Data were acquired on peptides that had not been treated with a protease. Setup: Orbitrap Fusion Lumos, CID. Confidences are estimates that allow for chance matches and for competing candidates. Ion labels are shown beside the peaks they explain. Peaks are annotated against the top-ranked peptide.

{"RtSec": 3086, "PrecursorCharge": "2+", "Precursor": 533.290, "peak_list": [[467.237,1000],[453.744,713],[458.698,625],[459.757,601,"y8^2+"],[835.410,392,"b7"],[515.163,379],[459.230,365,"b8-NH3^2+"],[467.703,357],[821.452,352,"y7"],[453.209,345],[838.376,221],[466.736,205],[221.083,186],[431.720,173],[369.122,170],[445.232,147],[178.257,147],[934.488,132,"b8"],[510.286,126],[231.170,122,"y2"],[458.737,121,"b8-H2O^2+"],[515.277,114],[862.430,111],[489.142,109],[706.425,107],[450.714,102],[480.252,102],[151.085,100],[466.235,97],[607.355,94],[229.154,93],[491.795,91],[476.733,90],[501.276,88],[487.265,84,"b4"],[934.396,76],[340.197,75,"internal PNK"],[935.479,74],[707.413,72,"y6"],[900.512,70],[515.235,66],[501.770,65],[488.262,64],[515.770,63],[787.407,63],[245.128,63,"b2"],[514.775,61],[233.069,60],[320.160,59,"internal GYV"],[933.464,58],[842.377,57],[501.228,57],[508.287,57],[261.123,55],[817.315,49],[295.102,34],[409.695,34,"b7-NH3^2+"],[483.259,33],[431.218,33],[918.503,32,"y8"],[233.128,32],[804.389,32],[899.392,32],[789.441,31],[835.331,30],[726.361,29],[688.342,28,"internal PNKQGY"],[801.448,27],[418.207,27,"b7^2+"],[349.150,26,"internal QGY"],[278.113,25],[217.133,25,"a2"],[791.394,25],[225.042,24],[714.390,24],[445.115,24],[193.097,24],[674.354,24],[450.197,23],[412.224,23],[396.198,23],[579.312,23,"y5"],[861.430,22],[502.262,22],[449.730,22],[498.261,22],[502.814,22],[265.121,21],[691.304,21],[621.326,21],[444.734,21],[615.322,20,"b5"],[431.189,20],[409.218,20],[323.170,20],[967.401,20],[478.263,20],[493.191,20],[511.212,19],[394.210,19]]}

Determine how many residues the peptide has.
9 residues long.

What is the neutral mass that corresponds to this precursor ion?
Neutral mass: 1064.565 Da; formula: (m/z − 1.00728) × 2.

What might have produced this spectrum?
1) FPNKQGYVL: high

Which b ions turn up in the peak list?
b2, b4, b5, b7 and b8.

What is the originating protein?
Mitotic checkpoint protein BUB3 (BUB3, O43684), residues 188 to 196.

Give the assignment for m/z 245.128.
At m/z 245.128 the ion is b2, which denotes the first 2 residues (FP), charge 1+.